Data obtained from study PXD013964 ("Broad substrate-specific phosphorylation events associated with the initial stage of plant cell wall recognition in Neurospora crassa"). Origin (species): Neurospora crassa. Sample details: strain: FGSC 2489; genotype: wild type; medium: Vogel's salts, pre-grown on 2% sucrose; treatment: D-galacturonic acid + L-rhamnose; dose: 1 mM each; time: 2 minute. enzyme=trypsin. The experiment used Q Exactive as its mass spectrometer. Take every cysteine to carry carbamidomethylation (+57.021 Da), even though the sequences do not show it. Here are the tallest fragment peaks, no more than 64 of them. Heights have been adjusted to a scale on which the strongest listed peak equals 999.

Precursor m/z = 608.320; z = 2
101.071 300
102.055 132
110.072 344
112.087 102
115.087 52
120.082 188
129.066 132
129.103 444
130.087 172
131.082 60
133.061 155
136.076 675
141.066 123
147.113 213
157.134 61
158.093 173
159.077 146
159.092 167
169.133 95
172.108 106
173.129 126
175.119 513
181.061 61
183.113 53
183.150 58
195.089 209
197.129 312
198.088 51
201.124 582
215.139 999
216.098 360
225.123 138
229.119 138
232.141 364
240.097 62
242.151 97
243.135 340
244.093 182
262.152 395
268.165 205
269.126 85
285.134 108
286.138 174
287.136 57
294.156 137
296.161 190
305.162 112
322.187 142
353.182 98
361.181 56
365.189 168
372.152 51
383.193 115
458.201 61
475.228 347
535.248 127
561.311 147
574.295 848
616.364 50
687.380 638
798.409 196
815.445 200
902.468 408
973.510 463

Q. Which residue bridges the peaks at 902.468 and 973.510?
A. The gap equals 71.042 and corresponds to alanine (A), which has a residue mass of 71.037.

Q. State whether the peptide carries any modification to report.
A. No.

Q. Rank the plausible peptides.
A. ELASQIVNEGR
Assignment confidence: confident, 99%

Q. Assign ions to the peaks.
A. y1 +R (175.12); y2 +G (232.14); y3 +E (361.18); y4 +N (475.23); y5 +V (574.30); y6 +I (687.38); y7 +Q (815.45); y8 +S (902.47); y9 +A (973.51); b2 +EL (243.14); y1-NH3 (158.09); y4-NH3 (458.20); y7-NH3 (798.41); b2-H2O (225.12); b3-H2O (296.16); b4-H2O (383.19); a1 (102.06); a2 (215.14); int AS-CO (131.08); int AS-H2O (141.07); int AS (159.08); int SQ-H2O (198.09); int SQ (216.10); int QI (242.15); int NE (244.09); int ASQ-H2O (269.13); int ASQ (287.14); imm(Q) (101.07); imm(R-NH3) (112.09)

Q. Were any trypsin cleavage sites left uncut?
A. None present.

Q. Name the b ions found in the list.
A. b2.

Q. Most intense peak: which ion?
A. m/z 215.139, ion a2, the first 2 residues (EL), charge 1+, minus CO.